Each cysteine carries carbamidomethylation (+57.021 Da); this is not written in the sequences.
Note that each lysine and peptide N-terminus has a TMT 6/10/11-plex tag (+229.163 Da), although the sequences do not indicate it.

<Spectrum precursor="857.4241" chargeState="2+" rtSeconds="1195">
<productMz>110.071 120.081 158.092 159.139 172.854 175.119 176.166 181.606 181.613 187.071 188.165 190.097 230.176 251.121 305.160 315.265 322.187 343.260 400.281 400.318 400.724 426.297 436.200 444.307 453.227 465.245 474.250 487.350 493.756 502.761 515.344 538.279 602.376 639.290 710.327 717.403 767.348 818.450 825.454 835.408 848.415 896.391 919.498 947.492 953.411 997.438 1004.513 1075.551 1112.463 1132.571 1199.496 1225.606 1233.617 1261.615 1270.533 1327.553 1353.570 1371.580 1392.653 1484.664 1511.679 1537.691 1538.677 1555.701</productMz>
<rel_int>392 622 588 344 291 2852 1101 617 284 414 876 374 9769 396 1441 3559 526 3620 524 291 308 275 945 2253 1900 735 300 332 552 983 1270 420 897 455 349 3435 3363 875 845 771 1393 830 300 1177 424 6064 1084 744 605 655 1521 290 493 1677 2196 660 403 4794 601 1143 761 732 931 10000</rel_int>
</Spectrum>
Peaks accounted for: 120.081: Imm-F, 158.092: y1-NH3, 175.119: y1, 187.071: EG internal, 305.160: y2-NH3, 315.265: a1, 322.187: y2, 343.260: b1, 426.297: b2-H2O, 436.200: y3-NH3, 444.307: b2, 453.227: y3, 487.350: a3, 515.344: b3, 602.376: b4, 639.290: y5, 710.327: y6, 717.403: b5, 767.348: y7, 818.450: b6, 848.415: prec-H2O++, 896.391: y8, 919.498: a7, 947.492: b7, 997.438: y9, 1004.513: b8, 1075.551: b9, 1112.463: y10, 1132.571: b10, 1199.496: y11, 1233.617: a11, 1261.615: b11, 1270.533: y12, 1353.570: y13-H2O, 1371.580: y13, 1392.653: b12
Top hit: ITASDTEGAGEMFR 99%
Theoretical neutral mass: 1712.8242 Da; Matched intensity: 61%; Bonds covered: 13 of 13; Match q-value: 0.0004; Protein match: Asparagine--tRNA ligase (asnS, P58694); Protein positions: 165-178; Organism: Escherichia coli; Stretches of unproven order: none

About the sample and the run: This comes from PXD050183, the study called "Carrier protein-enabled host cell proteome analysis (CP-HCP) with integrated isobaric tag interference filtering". Sample from Escherichia coli. The sample: strain: DH5-alpha; material: cell lysate digest; medium: LB broth. Proteolysis was carried out with trypsin. Run on Orbitrap Fusion, fragmented with HCD.